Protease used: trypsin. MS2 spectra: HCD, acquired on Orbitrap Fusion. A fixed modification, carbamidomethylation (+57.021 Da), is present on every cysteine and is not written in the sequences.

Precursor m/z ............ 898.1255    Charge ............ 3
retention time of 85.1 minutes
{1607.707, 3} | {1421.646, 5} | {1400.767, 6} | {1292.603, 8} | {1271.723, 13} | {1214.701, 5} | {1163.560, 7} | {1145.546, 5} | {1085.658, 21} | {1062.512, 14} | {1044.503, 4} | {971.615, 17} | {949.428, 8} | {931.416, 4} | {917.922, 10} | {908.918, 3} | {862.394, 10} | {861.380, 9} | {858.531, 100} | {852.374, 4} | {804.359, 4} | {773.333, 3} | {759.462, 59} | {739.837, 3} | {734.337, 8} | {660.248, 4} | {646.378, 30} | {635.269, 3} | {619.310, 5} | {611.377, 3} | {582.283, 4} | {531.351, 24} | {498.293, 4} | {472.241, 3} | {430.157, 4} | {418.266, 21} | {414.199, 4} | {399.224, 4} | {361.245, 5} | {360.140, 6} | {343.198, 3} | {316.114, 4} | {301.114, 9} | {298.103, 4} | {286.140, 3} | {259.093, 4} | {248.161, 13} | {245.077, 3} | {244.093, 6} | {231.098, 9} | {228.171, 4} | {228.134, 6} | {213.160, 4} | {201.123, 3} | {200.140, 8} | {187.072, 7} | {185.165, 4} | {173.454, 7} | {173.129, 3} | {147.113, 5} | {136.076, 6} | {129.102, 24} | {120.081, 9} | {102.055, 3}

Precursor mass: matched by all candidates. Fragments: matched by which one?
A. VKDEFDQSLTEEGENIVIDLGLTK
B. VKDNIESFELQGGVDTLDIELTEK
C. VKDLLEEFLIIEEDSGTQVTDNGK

Result: A, VKDEFDQSLTEEGENIVIDLGLTK.

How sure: 0.99
Fragment ions: 858.531 y_8; 759.462 y_7; 646.378 y_6; 129.102 y_1-H2O; 531.351 y_5; 1085.658 y_10; 418.266 y_4; 971.615 y_9; 1062.512 b_9; 1271.723 y_12; 248.161 y_2; 917.922 b_16++; 862.394 b_7; 120.081 imm(F); 861.380 b_15++; 231.098 int TE; 301.114 int GEN; 734.337 b_6; 1292.603 b_11; 200.140 int NI-CO; 949.428 b_8; 1163.560 b_10; 187.072 int EG; 244.093 int DQ; 360.140 int TEE; 1400.767 y_13; 228.134 int NI; 619.310 b_5; 1214.701 y_11; 1421.646 b_12; 361.245 y_3; 1145.546 b_10-H2O; 147.113 y_1; 228.171 b_2; 931.416 b_8-H2O; 1044.503 b_9-H2O; 852.374 b_15-H2O++; 414.199 int GENI; 582.283 b_10++; 259.093 int EE; 316.114 int EEG; 399.224 int IDLG; 804.359 b_14++; 298.103 int EEG-H2O; 430.157 int EGEN; 185.165 int IV-CO; 213.160 int IV; 1607.707 b_14; 286.140 int DLG; 739.837 b_13++; 201.123 y_4-NH3++; 245.077 int DE; 908.918 b_16-H2O++; 472.241 b_4; 102.055 imm(E); 343.198 b_3